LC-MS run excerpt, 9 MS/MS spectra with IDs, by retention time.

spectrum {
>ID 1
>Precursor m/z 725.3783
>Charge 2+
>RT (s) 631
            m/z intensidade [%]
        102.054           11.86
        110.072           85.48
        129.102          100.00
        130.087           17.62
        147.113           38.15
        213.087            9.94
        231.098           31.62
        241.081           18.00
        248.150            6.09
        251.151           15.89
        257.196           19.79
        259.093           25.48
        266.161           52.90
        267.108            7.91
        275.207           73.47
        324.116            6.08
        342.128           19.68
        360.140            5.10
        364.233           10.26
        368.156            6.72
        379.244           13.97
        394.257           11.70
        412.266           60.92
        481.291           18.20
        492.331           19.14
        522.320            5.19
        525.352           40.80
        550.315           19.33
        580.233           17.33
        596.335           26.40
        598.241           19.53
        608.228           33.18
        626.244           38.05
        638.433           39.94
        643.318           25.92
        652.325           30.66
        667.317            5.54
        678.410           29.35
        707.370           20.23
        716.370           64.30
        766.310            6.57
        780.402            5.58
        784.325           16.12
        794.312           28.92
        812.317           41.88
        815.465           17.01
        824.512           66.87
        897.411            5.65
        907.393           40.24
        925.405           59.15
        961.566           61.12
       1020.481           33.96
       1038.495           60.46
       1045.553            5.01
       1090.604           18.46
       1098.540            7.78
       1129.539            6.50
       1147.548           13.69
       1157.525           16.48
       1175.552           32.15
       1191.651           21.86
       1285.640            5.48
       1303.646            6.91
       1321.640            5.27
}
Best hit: EETEHWLLHKK
Est. probability: 99%
Backbone bonds with an ion: 9 of 10
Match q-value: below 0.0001
Assignments:
147.113	y1+ +K
275.207	y2+ +K
412.266	y3+ +H
525.352	y4+ +L
638.433	y5+ +L
824.512	y6+ +W
961.566	y7+ +H
481.291	y7++
1090.604	y8+ +E
1191.651	y9+ +T
596.335	y9++
259.093	b2+ +EE
360.140	b3+ +T
626.244	b5+ +EH
812.317	b6+ +W
925.405	b7+ +L
1038.495	b8+ +L
1175.552	b9+ +H
1303.646	b10+ +K
652.325	b10++
129.102	y1-H2O+
130.087	y1-NH3+
257.196	y2-H2O+
394.257	y3-H2O+
241.081	b2-H2O+
342.128	b3-H2O+
608.228	b5-H2O+
794.312	b6-H2O+
907.393	b7-H2O+
1020.481	b8-H2O+
1157.525	b9-H2O+
1285.640	b10-H2O+
643.318	b10-H2O++
102.054	a1+
231.098	a2+
784.325	a6+
897.411	a7+
1147.548	a9+
716.370	p-H2O++
251.151	internal-LH
266.161	internal-HK
267.108	internal-EH
364.233	internal-LLH
368.156	internal-TEH
379.244	internal-LHK
492.331	internal-LLHK
550.315	internal-HWLL
110.072	immonium H

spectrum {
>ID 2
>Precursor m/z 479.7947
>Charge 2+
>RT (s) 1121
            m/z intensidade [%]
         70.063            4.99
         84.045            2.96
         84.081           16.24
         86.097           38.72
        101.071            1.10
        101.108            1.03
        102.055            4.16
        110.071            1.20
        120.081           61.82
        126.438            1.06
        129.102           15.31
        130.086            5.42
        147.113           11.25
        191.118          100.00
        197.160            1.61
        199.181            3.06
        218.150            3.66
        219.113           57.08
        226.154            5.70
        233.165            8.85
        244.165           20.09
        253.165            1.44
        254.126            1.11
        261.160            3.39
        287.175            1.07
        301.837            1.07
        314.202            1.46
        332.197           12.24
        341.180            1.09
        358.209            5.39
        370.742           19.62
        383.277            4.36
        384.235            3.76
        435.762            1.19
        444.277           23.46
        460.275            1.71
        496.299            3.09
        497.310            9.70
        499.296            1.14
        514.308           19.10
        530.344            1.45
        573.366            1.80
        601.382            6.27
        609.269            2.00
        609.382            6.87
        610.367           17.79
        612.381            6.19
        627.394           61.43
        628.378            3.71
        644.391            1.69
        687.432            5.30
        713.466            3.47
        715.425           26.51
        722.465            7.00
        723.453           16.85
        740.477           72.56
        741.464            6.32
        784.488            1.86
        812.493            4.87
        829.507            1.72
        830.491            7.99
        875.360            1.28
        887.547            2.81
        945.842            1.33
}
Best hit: AFLIRNPK
Est. probability: 99%
Backbone bonds with an ion: 7 of 7
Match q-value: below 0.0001
Assignments:
147.113	y1+ +K
244.165	y2+ +P
358.209	y3+ +N
514.308	y4+ +R
627.394	y5+ +I
314.202	y5++
740.477	y6+ +L
370.742	y6++
887.547	y7+ +F
444.277	y7++
219.113	b2+ +AF
332.197	b3+ +L
601.382	b5+ +IR
715.425	b6+ +N
129.102	y1-H2O+
130.086	y1-NH3+
226.154	y2-H2O+
341.180	y3-NH3+
496.299	y4-H2O+
610.367	y5-NH3+
723.453	y6-NH3+
435.762	y7-NH3++
191.118	a2+
687.432	a6+
233.165	internal-FL-CO
261.160	internal-FL
383.277	internal-LIR
384.235	internal-IRN
530.344	internal-FLIR
70.063	immonium P
84.081	immonium K-NH3
86.097	immonium L/I
101.108	immonium K
120.081	immonium F

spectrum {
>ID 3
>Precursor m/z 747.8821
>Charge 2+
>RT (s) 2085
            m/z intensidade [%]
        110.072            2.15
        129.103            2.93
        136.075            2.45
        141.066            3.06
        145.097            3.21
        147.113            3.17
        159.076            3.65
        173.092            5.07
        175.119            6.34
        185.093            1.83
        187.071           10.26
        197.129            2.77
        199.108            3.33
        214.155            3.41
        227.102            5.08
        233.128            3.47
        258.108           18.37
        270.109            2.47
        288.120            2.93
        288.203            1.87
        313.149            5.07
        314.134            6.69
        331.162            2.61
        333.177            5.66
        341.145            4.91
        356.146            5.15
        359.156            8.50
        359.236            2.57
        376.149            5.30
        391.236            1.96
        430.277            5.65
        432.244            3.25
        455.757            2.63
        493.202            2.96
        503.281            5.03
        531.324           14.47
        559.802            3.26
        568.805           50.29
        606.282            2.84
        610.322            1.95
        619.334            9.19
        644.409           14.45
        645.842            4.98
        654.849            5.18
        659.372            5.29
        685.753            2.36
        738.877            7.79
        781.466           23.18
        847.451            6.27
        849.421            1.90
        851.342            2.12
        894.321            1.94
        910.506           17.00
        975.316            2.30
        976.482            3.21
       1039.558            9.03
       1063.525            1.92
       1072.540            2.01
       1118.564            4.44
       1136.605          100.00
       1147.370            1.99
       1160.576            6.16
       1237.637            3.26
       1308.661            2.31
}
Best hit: ADATPEEHLTAALR
Est. probability: 99%
Backbone bonds with an ion: 12 of 13
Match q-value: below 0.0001
Assignments:
175.119	y1+ +R
288.203	y2+ +L
359.236	y3+ +A
430.277	y4+ +A
531.324	y5+ +T
644.409	y6+ +L
781.466	y7+ +H
391.236	y7++
910.506	y8+ +E
455.757	y8++
1039.558	y9+ +E
1136.605	y10+ +P
568.805	y10++
619.334	y11++ +T
654.849	y12++ +A
187.071	b2+ +AD
258.108	b3+ +A
359.156	b4+ +T
559.802	y10-H2O++
610.322	y11-H2O++
645.842	y12-H2O++
341.145	b4-H2O+
159.076	a2+
331.162	a4+
738.877	p-H2O++
145.097	internal-AT-CO
173.092	internal-AT
199.108	internal-TP
227.102	internal-PE
270.109	internal-DAT-H2O
288.120	internal-DAT
356.146	internal-PEE
493.202	internal-PEEH
110.072	immonium H
Probable co-eluting peptide: GEPYDAGNM[+15.9949]EPSESTGVAVGEK [z=3] - y1+ 147.113, y3+ 333.177, y4+ 432.244, y5+ 503.281, y7+ 659.372, y9+ 847.451, y11+ 1063.525, y12+ 1160.576

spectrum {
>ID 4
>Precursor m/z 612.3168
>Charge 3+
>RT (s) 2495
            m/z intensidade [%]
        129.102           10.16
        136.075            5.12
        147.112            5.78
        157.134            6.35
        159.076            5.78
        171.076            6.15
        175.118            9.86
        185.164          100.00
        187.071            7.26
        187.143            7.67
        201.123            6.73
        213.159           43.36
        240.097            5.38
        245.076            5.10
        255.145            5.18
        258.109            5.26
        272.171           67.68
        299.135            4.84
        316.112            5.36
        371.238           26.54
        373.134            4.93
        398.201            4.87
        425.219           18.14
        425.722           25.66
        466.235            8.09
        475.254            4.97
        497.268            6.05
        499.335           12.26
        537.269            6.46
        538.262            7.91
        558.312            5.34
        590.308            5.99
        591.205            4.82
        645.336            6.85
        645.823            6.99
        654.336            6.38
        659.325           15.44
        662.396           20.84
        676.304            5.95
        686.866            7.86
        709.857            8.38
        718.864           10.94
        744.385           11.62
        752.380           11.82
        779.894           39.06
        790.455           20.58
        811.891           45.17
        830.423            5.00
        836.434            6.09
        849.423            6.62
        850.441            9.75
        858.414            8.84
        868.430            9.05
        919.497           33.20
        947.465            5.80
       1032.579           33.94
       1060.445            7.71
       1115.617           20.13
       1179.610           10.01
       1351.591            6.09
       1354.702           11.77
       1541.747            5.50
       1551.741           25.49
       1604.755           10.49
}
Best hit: VLADEQM[+15.9949]LEQYKVPR
Est. probability: 99%
Backbone bonds with an ion: 14 of 14
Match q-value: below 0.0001
Assignments:
175.118	y1+ +R
272.171	y2+ +P
371.238	y3+ +V
499.335	y4+ +K
662.396	y5+ +Y
790.455	y6+ +Q
919.497	y7+ +E
1032.579	y8+ +L
1179.610	y9+ +M[+15.9949]
590.308	y9++
654.336	y10++ +Q
718.864	y11++ +E
1551.741	y12+ +D
811.891	y13++ +A
868.430	y14++ +L
213.159	b2+ +VL
255.145	y2-NH3+
1115.617	y9-CH4SO+
558.312	y9-CH4SO++
645.336	y10-H2O++
645.823	y10-NH3++
686.866	y11-CH4SO++
709.857	y11-H2O++
1604.755	y13-H2O+
779.894	y13-CH4SO++
836.434	y14-CH4SO++
185.164	a2+
159.076	internal-AD-CO
187.071	internal-AD
240.097	internal-EQ-H2O
245.076	internal-DE
258.109	internal-EQ
316.112	internal-ADE
373.134	internal-DEQ
136.075	immonium Y

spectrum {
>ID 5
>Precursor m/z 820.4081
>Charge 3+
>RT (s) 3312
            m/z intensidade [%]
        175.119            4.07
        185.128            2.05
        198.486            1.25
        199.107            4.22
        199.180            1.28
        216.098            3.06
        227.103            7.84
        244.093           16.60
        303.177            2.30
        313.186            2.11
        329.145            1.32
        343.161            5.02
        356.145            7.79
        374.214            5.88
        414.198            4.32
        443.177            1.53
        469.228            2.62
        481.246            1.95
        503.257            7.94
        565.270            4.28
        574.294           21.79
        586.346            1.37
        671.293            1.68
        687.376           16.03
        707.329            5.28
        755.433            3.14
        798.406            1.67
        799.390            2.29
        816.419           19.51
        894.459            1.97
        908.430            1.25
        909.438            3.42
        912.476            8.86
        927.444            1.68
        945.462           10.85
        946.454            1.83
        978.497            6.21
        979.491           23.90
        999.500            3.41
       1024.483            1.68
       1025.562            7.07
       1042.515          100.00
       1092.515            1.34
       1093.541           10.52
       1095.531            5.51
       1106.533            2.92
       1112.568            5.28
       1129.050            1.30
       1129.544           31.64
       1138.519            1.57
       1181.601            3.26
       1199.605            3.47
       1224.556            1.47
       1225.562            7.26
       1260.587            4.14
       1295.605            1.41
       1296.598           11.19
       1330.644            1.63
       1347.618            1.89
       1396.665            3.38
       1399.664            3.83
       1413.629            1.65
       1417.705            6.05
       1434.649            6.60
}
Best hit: IAQENDKLLSSMSPEEIAEAQR
Est. probability: 99%
Backbone bonds with an ion: 18 of 21
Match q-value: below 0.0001
Assignments:
175.119	y1+ +R
303.177	y2+ +Q
374.214	y3+ +A
503.257	y4+ +E
574.294	y5+ +A
687.376	y6+ +I
816.419	y7+ +E
945.462	y8+ +E
1042.515	y9+ +P
1129.544	y10+ +S
1260.587	y11+ +M
1347.618	y12+ +S
1434.649	y13+ +S
185.128	b2+ +IA
313.186	b3+ +Q
671.293	b6+ +END
799.390	b7+ +K
912.476	b8+ +L
1025.562	b9+ +L
1417.705	b13+
798.406	y7-H2O+
927.444	y8-H2O+
1129.050	y20-H2O++
894.459	b8-H2O+
199.107	internal-PE-CO
216.098	internal-EN-CO
227.103	internal-PE
244.093	internal-EN
329.145	internal-AQE
356.145	internal-PEE
443.177	internal-SPEE
469.228	internal-PEEI

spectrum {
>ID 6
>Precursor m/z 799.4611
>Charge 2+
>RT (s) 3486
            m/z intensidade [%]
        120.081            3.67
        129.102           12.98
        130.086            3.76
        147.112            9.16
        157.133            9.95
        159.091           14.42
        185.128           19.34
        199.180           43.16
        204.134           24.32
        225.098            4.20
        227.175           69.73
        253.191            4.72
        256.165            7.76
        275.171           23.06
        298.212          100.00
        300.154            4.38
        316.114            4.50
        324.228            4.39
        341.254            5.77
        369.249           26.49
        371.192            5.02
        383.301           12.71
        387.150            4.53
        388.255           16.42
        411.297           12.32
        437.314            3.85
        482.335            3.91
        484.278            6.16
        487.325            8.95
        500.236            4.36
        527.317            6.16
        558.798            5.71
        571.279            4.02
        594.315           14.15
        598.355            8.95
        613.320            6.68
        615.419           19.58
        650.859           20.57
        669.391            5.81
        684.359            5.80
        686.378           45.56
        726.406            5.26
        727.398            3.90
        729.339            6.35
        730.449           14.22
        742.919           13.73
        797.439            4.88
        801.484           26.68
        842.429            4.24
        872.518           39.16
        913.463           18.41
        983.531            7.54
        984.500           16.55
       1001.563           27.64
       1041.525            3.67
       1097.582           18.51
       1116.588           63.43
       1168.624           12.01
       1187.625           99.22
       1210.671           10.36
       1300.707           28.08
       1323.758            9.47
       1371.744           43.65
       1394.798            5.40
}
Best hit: ILALADEAADKVLAGK
Est. probability: 99%
Backbone bonds with an ion: 15 of 15
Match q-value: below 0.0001
Assignments:
147.112	y1+ +K
204.134	y2+ +G
275.171	y3+ +A
388.255	y4+ +L
487.325	y5+ +V
615.419	y6+ +K
730.449	y7+ +D
801.484	y8+ +A
872.518	y9+ +A
1001.563	y10+ +E
1116.588	y11+ +D
558.798	y11++
1187.625	y12+ +A
594.315	y12++
1300.707	y13+ +L
650.859	y13++
1371.744	y14+ +A
686.378	y14++
742.919	y15++ +L
227.175	b2+ +IL
298.212	b3+ +A
411.297	b4+ +L
482.335	b5+ +A
726.406	b7+ +DE
797.439	b8+ +A
1210.671	b12+
1323.758	b13+ +L
1394.798	b14+ +A
129.102	y1-H2O+
130.086	y1-NH3+
199.180	a2+
383.301	a4+
157.133	internal-LA-CO
185.128	internal-LA
256.165	internal-ALA
300.154	internal-LAD
316.114	internal-ADE
341.254	internal-KVL
369.249	internal-LALA
371.192	internal-ALAD
387.150	internal-ADEA

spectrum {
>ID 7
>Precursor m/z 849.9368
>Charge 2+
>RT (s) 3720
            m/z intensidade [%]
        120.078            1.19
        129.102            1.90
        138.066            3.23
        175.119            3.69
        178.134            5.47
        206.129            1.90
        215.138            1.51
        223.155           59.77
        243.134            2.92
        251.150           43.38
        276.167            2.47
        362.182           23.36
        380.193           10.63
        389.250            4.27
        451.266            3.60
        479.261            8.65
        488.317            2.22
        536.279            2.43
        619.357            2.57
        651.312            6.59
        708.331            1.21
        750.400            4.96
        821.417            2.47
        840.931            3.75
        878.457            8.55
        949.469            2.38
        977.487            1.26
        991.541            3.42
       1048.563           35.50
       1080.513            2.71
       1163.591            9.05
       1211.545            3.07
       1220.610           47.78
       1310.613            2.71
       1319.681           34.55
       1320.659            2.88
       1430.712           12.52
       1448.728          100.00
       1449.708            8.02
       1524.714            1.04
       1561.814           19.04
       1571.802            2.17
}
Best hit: HIEVGDGLQMMVITR
Est. probability: 99%
Backbone bonds with an ion: 14 of 14
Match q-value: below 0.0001
Assignments:
175.119	y1+ +R
276.167	y2+ +T
389.250	y3+ +I
488.317	y4+ +V
619.357	y5+ +M
750.400	y6+ +M
878.457	y7+ +Q
991.541	y8+ +L
1048.563	y9+ +G
1163.591	y10+ +D
1220.610	y11+ +G
1319.681	y12+ +V
1448.728	y13+ +E
1561.814	y14+ +I
251.150	b2+ +HI
380.193	b3+ +E
479.261	b4+ +V
536.279	b5+ +G
651.312	b6+ +D
708.331	b7+ +G
821.417	b8+ +L
949.469	b9+ +Q
1080.513	b10+ +M
1211.545	b11+ +M
1310.613	b12+ +V
1430.712	y13-H2O+
362.182	b3-H2O+
223.155	a2+
451.266	a4+
840.931	p-H2O++
215.138	internal-IT
243.134	internal-IE

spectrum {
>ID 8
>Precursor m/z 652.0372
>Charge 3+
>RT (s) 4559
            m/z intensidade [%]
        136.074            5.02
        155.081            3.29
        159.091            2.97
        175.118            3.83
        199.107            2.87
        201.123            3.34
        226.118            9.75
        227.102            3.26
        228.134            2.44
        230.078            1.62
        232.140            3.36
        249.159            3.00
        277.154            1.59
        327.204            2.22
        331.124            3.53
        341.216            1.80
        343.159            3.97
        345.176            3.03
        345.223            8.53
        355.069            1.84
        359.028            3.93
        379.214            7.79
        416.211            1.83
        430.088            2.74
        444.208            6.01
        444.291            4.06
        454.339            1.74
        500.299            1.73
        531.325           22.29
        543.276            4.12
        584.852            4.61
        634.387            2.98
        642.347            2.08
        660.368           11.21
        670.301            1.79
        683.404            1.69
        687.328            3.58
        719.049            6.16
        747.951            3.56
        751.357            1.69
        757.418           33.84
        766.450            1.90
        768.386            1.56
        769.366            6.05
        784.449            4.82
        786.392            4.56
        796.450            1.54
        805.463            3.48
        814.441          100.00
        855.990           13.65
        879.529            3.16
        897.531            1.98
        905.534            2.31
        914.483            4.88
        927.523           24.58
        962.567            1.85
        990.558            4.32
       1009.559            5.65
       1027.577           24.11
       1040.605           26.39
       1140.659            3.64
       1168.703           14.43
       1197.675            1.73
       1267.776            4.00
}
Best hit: GSVTDNLVKLIGPESVIGR
Est. probability: 99%
Backbone bonds with an ion: 16 of 18
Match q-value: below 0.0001
Assignments:
175.118	y1+ +R
232.140	y2+ +G
345.223	y3+ +I
444.291	y4+ +V
531.325	y5+ +S
660.368	y6+ +E
757.418	y7+ +P
379.214	y7++
814.441	y8+ +G
927.523	y9+ +I
1040.605	y10+ +L
1168.703	y11+ +K
584.852	y11++
1267.776	y12+ +V
634.387	y12++
747.951	y14++ +NL
805.463	y15++ +D
855.990	y16++ +T
905.534	y17++ +V
345.176	b4+
687.328	b7+ +DNL
786.392	b8+ +V
914.483	b9+ +K
1027.577	b10+ +L
1140.659	b11+ +I
1197.675	b12+ +G
642.347	y6-H2O+
226.118	b3-H2O+
670.301	b7-NH3+
768.386	b8-H2O+
769.366	b8-NH3+
1009.559	b10-H2O+
155.081	internal-GP
199.107	internal-PE-CO
201.123	internal-VT
227.102	internal-PE
228.134	internal-NL
230.078	internal-DN
327.204	internal-NLV
331.124	internal-TDN
343.159	internal-DNL
444.208	internal-TDNL
454.339	internal-LVKL

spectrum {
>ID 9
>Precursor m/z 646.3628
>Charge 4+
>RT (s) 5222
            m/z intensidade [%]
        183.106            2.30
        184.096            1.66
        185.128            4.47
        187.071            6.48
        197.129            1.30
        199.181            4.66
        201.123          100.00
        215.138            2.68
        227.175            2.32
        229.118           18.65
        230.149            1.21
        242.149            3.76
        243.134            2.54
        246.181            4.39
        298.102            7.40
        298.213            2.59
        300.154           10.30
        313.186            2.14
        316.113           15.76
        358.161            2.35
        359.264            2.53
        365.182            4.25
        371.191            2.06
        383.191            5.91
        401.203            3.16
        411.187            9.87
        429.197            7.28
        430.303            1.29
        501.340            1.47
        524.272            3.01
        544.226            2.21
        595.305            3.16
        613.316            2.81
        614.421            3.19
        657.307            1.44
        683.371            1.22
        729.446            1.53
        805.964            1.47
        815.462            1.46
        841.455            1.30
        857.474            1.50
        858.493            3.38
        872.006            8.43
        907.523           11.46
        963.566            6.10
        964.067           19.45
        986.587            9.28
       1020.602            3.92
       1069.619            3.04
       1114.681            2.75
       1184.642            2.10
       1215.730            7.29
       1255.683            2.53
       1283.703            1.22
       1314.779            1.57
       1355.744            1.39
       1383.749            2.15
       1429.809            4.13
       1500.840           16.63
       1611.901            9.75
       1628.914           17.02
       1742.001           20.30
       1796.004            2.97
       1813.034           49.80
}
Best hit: DIEGEIIALQADVTKKEDIAALVK
Est. probability: 99%
Backbone bonds with an ion: 20 of 23
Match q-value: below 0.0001
Assignments:
246.181	y2+ +VK
359.264	y3+ +L
430.303	y4+ +A
501.340	y5+ +A
614.421	y6+ +I
729.446	y7+ +D
858.493	y8+ +E
986.587	y9+ +K
1114.681	y10+ +K
1215.730	y11+ +T
1314.779	y12+ +V
1429.809	y13+ +D
1500.840	y14+ +A
1628.914	y15+ +Q
1742.001	y16+ +L
1813.034	y17+ +A
963.566	y18++ +I
229.118	b2+ +DI
358.161	b3+ +E
544.226	b5+ +GE
657.307	b6+ +I
841.455	y8-NH3+
1611.901	y15-NH3+
805.964	y15-H2O++
1796.004	y17-NH3+
201.123	a2+
185.128	internal-IA
187.071	internal-EG
199.181	internal-II-CO
215.138	internal-IE-CO
227.175	internal-II
230.149	internal-TK
242.149	internal-LQ
243.134	internal-IE
298.102	internal-EGE-H2O
298.213	internal-IIA
300.154	internal-IEG
313.186	internal-ALQ
316.113	internal-EGE
371.191	internal-DIAA
429.197	internal-IEGE

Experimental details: The sample is from Sordaria macrospora. Sample details: strain: R19027 (wild type); genotype: wild type; genome: PRJNA391581; material: mycelium; time: 7 days; medium: BMM liquid medium; method: trypsin digestion, pH 8. Digestion was done with trypsin.